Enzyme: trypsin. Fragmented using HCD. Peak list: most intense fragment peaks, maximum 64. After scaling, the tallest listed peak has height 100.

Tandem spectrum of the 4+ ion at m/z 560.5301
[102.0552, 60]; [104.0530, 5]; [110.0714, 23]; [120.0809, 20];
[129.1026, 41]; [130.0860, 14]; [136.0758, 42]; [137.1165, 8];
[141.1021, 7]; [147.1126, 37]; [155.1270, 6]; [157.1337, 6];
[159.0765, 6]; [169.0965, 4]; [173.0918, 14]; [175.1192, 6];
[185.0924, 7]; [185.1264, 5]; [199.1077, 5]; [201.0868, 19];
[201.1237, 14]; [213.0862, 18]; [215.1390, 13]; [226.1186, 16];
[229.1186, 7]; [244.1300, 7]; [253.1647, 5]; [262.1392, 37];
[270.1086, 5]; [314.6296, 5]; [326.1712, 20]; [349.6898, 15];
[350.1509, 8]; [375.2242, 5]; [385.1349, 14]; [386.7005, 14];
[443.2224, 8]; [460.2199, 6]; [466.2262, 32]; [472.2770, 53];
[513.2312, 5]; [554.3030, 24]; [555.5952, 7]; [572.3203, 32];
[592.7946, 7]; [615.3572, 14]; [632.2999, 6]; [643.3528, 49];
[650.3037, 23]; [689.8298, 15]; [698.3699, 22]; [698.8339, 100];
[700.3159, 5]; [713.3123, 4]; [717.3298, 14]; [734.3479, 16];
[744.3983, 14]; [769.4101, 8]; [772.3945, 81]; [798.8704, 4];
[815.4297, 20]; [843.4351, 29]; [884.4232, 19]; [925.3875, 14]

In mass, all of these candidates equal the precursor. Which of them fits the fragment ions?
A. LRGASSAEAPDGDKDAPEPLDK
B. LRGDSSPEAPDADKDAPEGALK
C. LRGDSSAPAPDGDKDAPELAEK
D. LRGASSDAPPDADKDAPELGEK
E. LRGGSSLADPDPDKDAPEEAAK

Selected: A, LRGASSAEAPDGDKDAPEPLDK.

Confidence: 99%
Peak annotations: 102.0552 = imm E, 129.1026 = y1-18, 130.0860 = y1-17, 141.1021 = int AP-28, 147.1126 = y1, 159.0765 = int AS, 169.0965 = int AP, 173.0918 = int AE-28, 185.0924 = int PD-28, 201.0868 = int AE, 201.1237 = int LD-28, 213.0862 = int PD, 229.1186 = int LD, 244.1300 = y2-18, 253.1647 = b2-17, 262.1392 = y2, 270.1086 = int PDG, 326.1712 = int PLD, 349.6898 = y6^2, 375.2242 = y3, 385.1349 = int PDGD, 386.7005 = b8^2, 466.2262 = y13^3, 472.2770 = y4, 513.2312 = int PDGDK, 554.3030 = b6-18, 572.3203 = b6, 592.7946 = y11^2, 615.3572 = a7, 643.3528 = b7, 650.3037 = y12^2, 689.8298 = y13-18^2, 698.3699 = y6, 698.8339 = y13^2, 734.3479 = y14^2, 744.3983 = a8, 769.4101 = y7, 772.3945 = b8, 798.8704 = y15^2, 843.4351 = b9